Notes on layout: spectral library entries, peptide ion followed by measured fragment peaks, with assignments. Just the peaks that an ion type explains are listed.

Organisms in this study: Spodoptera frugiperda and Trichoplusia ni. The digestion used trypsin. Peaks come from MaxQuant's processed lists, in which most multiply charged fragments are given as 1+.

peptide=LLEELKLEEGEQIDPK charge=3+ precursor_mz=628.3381
(244.17,1000) (y2)
(199.18,638) (a2)
(1656.83,446) (y14)
(1157.57,365) (y10)
(1044.49,281) (y9)
(129.10,216) (y1-H2O)
(1769.92,215) (y15)
(227.18,208) (b2)
(1638.82,184) (y14-H2O)
(915.44,175) (y8)
(786.40,141) (y7)
(1285.66,136) (y11)
(372.18,120) (internal LEE)
(259.09,116) (internal EE)
(226.16,108) (y2-H2O)
(1527.79,81) (y13)
(242.19,76) (internal LK)
(359.19,69) (y3)
(243.13,67) (internal LE)
(147.11,61) (y1)
(1509.79,54) (y13-H2O)
(600.33,49) (y5)
(215.14,49) (internal LE-CO)
(485.26,41) (b4)
ID confidence: 99%

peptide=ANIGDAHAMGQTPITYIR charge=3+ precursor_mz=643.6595
(762.45,1000) (y6)
(186.09,361) (b2)
(552.31,317) (y4)
(1250.66,246) (y11)
(1630.80,239) (y15)
(1179.62,232) (y10)
(1048.58,197) (y9)
(665.40,156) (y5)
(863.50,135) (y7)
(1743.89,127) (y16)
(169.06,104) (b2-NH3)
(1612.79,87) (y15-H2O)
(881.39,87) (b9)
(1066.47,66) (b11)
(175.12,61) (y1)
(381.15,56) (internal GDAH)
(288.20,53) (y2)
ID confidence: 99%

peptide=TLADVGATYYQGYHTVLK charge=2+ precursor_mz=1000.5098
(1500.75,1000) (y13)
(1372.69,465) (y11)
(215.14,404) (b2)
(187.14,393) (a2)
(1271.65,352) (y10)
(401.20,324) (b4)
(1108.58,208) (y9)
(1443.72,164) (y12)
(1482.74,162) (y13-H2O)
(597.37,148) (y5)
(817.45,144) (y7)
(945.52,128) (y8)
(1355.68,84) (y11-NH3)
(460.31,75) (y4)
(1354.65,69) (y11-H2O)
(286.18,68) (b3)
(1599.83,68) (y14)
(260.20,64) (y2)
(482.26,61) (b5-H2O)
(300.16,59) (internal LAD)
(472.28,59) (a5)
(760.43,58) (y6)
(1223.54,54) (b12-NH3)
(928.49,51) (y8-NH3)
(1714.87,49) (y15)
(539.29,48) (b6-H2O)
(500.28,44) (b5)
(343.16,41) (internal ADVG)
(1785.89,40) (y16)
(359.27,40) (y3)
ID confidence: 99%

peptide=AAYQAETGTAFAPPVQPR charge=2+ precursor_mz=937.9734
(693.41,1000) (y6)
(1140.60,398) (y11)
(1241.65,372) (y12)
(1370.69,302) (y13)
(982.54,297) (y9)
(911.50,282) (y8)
(136.08,160) (immonium Y)
(1441.74,154) (y14)
(764.44,131) (y7)
(292.13,128) (internal YQ)
(175.12,124) (y1)
(505.24,93) (b5)
ID confidence: 99%

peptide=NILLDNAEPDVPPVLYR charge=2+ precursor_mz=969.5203
(1055.59,1000) (y9)
(744.44,573) (y6)
(843.51,361) (y7)
(1484.74,353) (y13)
(341.22,247) (b3)
(200.14,239) (a2)
(228.13,227) (b2)
(1184.63,195) (y10)
(1597.83,76) (y14)
(727.42,73) (y6-NH3)
(1255.67,43) (y11)
ID confidence: 99%